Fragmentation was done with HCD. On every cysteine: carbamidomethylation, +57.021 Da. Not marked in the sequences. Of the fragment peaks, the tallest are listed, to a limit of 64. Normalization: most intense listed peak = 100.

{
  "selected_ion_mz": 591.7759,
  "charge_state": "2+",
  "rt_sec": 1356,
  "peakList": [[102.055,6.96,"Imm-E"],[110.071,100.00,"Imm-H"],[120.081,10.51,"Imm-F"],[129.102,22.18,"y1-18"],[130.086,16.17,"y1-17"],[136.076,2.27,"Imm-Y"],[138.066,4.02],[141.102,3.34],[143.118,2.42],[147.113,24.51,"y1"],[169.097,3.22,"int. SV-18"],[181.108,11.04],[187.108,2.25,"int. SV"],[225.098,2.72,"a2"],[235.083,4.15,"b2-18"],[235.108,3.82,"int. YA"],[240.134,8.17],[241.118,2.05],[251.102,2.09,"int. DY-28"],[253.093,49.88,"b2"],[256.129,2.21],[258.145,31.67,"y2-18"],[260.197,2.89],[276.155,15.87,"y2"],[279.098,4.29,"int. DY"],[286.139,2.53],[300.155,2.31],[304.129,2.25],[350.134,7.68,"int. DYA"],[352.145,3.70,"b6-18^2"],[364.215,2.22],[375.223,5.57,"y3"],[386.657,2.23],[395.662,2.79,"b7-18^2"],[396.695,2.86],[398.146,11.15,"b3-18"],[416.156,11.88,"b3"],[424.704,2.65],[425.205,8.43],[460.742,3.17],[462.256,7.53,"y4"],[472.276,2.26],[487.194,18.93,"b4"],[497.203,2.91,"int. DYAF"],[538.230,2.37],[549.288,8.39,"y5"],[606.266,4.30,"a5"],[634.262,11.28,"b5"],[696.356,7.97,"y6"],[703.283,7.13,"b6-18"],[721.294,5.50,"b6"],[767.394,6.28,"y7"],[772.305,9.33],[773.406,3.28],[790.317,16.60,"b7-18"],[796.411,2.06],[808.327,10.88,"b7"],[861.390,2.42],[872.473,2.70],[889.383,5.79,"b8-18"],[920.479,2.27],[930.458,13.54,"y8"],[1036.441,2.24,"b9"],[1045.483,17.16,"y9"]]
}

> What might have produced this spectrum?
1. HDYAFSSVEK: 99%

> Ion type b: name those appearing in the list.
b2, b3, b4, b5, b6, b7 and b9.

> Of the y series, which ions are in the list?
y1, y2, y3, y4, y5, y6, y7, y8 and y9.

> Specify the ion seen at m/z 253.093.
The ion b2 gives the peak at m/z 253.093; it corresponds to the first 2 residues (HD), charge 1+.